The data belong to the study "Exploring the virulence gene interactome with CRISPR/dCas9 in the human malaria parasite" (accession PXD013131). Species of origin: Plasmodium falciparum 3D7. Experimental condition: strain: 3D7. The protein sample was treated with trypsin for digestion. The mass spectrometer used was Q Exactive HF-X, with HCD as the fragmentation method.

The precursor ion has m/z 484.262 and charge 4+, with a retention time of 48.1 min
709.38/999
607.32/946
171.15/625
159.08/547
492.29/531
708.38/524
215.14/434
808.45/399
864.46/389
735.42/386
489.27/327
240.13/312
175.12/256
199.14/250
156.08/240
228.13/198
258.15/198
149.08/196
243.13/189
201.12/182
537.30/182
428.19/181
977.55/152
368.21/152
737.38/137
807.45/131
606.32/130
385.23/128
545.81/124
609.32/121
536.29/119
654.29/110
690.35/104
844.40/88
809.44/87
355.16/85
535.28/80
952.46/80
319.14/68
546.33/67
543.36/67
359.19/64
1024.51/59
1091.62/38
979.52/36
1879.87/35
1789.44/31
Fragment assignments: y1 +R 175.12; y4 +GFI 492.29; y5 +D 607.32; y6 +K 735.42; y6++ 368.21; y7 +E 864.46; y8 +L 977.55; y8++ 489.27; y9++ +L 545.81; b2 +LE 243.13; b7 844.40; y9-NH3++ 537.30; y12-NH3++ 709.38; a2 215.14; internal-EK-H2O 240.13; internal-EK 258.15; internal-KET 359.19
Peptide candidates:
  LEKETNELLEKDGFIR, very strong, 99%
PTMs: none | Share of listed intensity explained: 53% | Backbone bonds with an ion: 8 of 15 | Protein match: Long-chain-fatty-acid--CoA ligase (PF3D7_0525100, Q8I3L4) | Residues: 497-512 | Measured neutral mass: 1933.019 Da | Stretches of unproven order: L1-E2, K3-E7, G13-I15